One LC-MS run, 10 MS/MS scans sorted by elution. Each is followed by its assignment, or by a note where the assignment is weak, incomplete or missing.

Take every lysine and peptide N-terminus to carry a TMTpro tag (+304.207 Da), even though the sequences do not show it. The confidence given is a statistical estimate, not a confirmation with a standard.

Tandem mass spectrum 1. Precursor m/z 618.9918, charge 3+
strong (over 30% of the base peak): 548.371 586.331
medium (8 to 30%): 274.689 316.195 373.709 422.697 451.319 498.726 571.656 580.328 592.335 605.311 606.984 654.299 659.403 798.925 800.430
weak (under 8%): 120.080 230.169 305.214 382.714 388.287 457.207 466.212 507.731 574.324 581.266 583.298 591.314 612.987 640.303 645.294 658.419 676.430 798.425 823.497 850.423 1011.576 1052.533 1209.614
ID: RTS(+79.97)DSTFQPK
Confidence: medium
Other candidates: RT(+79.97)SDSTFQPK (very low)
Marked peaks, taking the likeliest candidate: 451.319: y1, 548.371: y2, 274.689: y2 2+, 676.430: y3, 823.497: y4, 1011.576: y6, 422.697: b4 2+, 466.212: b5 2+, 654.299: b8 2+, 658.419: y3-H2O, 659.403: y3-NH3, 316.195: b3-H3PO4 2+, 373.709: b4-H3PO4 2+, 457.207: b5-H2O 2+, 507.731: b6-H2O 2+, 581.266: b7-H2O 2+, 1209.614: b8-H3PO4, 605.311: b8-H3PO4 2+, 645.294: b8-H2O 2+, 586.331: p-H3PO4 3+, 612.987: p-H2O 3+, 120.080: immonium F, 305.214: tag ion

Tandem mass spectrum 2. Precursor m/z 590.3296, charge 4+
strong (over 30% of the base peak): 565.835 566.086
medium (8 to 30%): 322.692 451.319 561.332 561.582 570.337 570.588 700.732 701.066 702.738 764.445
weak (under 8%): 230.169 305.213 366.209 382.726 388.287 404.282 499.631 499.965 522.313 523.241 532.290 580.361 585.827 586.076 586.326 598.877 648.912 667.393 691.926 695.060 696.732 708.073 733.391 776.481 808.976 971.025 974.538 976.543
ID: RNS(+79.97)SFSVKPSEK
Confidence: fairly high
Marked peaks: 451.319: y1, 580.361: y2, 667.393: y3, 764.445: y4, 382.726: y4 2+, 598.877: y5 2+, 691.926: y7 2+, 808.976: y9 2+, 532.290: b8 3+, 322.692: b3-H3PO4 2+, 366.209: b4-H3PO4 2+, 523.241: b6-H2O 2+, 565.835: p-H3PO4 4+, 585.827: p-H2O 4+, 586.076: p-NH3 4+, 305.213: tag ion, 566.086: p-H3PO4 4+ 13C, 586.326: p-NH3 4+ 13C

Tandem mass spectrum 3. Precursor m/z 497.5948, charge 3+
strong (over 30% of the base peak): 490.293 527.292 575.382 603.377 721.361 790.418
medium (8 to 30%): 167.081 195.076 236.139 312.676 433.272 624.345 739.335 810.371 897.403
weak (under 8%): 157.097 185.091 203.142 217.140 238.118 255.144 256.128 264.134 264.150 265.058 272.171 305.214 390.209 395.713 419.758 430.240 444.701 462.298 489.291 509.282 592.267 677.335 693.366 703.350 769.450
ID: QGLPS(+79.97)PPGTPR
Confidence: high
Marked peaks: 272.171: y2, 430.240: y4, 527.292: y5, 264.150: y5 2+, 624.345: y6, 312.676: y6 2+, 444.701: y8 2+, 433.272: b1, 490.293: b2, 603.377: b3, 255.144: y2-NH3, 509.282: y5-H2O, 693.366: y7-H3PO4, 790.418: y8-H3PO4, 395.713: y8-H3PO4 2+, 769.450: b5-H3PO4, 462.298: a2, 575.382: a3, 238.118: int PGT-H2O, 256.128: int PGT, 265.058: int PS(+79.97), 305.214: tag ion

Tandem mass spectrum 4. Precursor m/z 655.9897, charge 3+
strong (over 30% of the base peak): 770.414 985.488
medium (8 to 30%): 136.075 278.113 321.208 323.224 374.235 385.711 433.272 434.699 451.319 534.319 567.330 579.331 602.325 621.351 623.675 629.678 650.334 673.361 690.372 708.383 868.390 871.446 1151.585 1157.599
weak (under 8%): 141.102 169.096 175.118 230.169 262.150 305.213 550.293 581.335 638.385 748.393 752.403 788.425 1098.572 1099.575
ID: QTSSYNIPASAS(+79.97)ISR
Confidence: low
Other candidates: QTSSYNIPAS(+79.97)ASISR (very low)
Marked peaks, taking the likeliest candidate: 175.118: y1, 262.150: y2, 868.390: y8, 434.699: y8 2+, 433.272: b1, 534.319: b2, 621.351: b3, 708.383: b4, 871.446: b5, 985.488: b6, 1098.572: b7, 602.325: y6-H3PO4, 673.361: y7-H3PO4, 770.414: y8-H3PO4, 385.711: y8-H3PO4 2+, 690.372: b4-H2O, 141.102: int PA-CO, 169.096: int PA, 278.113: int YN, 136.075: immonium Y, 305.213: tag ion, 1099.575: b7 13C

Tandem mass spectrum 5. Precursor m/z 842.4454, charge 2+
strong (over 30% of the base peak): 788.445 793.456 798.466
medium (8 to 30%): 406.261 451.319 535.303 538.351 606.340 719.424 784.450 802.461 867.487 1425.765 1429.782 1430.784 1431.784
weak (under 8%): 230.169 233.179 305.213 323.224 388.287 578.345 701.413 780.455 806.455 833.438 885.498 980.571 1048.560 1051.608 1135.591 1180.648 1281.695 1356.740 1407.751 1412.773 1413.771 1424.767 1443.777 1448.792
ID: TEALS(+79.97)PYSK
Confidence: high
Marked peaks: 451.319: y1, 538.351: y2, 701.413: y3, 798.466: y4, 406.261: b1, 535.303: b2, 606.340: b3, 719.424: b4, 780.455: y4-H2O, 867.487: y5-H3PO4, 980.571: y6-H3PO4, 1051.608: y7-H3PO4, 1180.648: y8-H3PO4, 788.445: b5-H3PO4, 885.498: b6-H3PO4, 1048.560: b7-H3PO4, 1135.591: b8-H3PO4, 578.345: a3, 793.456: p-H3PO4 2+, 833.438: p-H2O 2+, 305.213: tag ion

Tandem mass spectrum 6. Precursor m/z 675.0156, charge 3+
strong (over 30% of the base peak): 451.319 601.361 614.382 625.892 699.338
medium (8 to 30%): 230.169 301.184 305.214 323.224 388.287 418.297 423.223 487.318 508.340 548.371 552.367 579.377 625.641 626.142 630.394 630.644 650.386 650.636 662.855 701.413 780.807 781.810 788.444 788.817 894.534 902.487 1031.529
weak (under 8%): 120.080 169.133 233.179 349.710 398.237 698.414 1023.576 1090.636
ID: LS(+79.97)NPPVENSSYK
Confidence: high
Marked peaks: 451.319: y1, 614.382: y2, 701.413: y3, 788.444: y4, 902.487: y5, 1031.529: y6, 662.855: y9 2+, 418.297: b1, 699.338: b3, 487.318: b2-H3PO4, 601.361: b3-H3PO4, 698.414: b4-H3PO4, 894.534: b6-H3PO4, 1023.576: b7-H3PO4, 423.223: int PPVE, 305.214: tag ion

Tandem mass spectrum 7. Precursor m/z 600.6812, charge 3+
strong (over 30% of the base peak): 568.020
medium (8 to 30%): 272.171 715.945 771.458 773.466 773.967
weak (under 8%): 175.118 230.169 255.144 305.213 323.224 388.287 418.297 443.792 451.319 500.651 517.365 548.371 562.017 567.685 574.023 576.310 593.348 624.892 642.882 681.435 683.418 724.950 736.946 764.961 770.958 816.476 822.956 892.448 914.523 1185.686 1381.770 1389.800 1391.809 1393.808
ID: LVPSDKLS(+79.97)PR
Confidence: high
Marked peaks: 175.118: y1, 272.171: y2, 418.297: b1, 517.365: b2, 816.476: b5, 624.892: b6 2+, 681.435: b7 2+, 255.144: y2-NH3, 443.792: y5-H3PO4 2+, 1185.686: y8-H3PO4, 593.348: y8-H3PO4 2+, 642.882: y9-H3PO4 2+, 715.945: b8-H3PO4 2+, 568.020: p-H3PO4 3+, 305.213: tag ion

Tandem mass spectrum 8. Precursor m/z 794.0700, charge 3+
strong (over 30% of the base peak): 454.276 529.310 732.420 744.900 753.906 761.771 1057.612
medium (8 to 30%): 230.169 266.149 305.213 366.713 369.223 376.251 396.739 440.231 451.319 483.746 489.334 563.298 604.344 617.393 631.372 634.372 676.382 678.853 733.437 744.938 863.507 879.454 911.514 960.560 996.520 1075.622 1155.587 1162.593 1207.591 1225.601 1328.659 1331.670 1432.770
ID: ALQDM(+15.99)SSTAPPAPLQPS(+79.97)IR
Confidence: fairly high
Marked peaks: 1155.587: y10, 376.251: b1, 489.334: b2, 617.393: b3, 732.420: b4, 879.454: b5, 1225.601: b9, 454.276: y4-H3PO4, 396.739: y7-H3PO4 2+, 863.507: y8-H3PO4, 960.560: y9-H3PO4, 1057.612: y10-H3PO4, 529.310: y10-H3PO4 2+, 1207.591: b9-H2O, 266.149: int APP, 604.344: int PPAPLQ, 305.213: tag ion

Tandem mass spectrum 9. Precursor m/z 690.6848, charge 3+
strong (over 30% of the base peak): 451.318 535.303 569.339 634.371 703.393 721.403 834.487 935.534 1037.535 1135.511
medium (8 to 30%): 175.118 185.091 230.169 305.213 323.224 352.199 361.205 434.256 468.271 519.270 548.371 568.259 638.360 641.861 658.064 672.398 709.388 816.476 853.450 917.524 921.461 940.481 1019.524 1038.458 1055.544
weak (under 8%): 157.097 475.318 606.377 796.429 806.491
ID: ETVSLTPSGSAS(+79.97)PPSLR
Confidence: high
Marked peaks: 175.118: y1, 569.339: y5, 1038.458: y10, 1135.511: y11, 568.259: y11 2+, 434.256: b1, 535.303: b2, 634.371: b3, 721.403: b4, 834.487: b5, 935.534: b6, 638.360: y6-H3PO4, 796.429: y8-H3PO4, 853.450: y9-H3PO4, 940.481: y10-H3PO4, 1037.535: y11-H3PO4, 519.270: y11-H3PO4 2+, 703.393: b4-H2O, 816.476: b5-H2O, 917.524: b6-H2O, 606.377: a3, 806.491: a5, 157.097: int PS-CO, 185.091: int PS, 305.213: tag ion

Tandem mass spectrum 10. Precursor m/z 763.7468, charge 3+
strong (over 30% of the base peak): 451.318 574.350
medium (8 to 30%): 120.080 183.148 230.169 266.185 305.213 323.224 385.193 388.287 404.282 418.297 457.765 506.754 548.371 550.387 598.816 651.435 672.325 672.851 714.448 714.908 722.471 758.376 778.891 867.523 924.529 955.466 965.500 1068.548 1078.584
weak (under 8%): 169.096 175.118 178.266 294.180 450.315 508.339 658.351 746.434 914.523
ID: SS(+79.97)LPPVLGTESDATVK
Confidence: medium
Other candidates: S(+79.97)SLPPVLGTESDATVK (very low)
Marked peaks, taking the likeliest candidate: 451.318: y1, 550.387: y2, 651.435: y3, 722.471: y4, 924.529: y6, 672.325: b3, 965.500: b6, 1078.584: b7, 574.350: b3-H3PO4, 867.523: b6-H3PO4, 294.180: int PPV, 305.213: tag ion

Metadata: Conditions of this sample: fraction: 1. Protease for the digest: trypsin. Fragmented by HCD.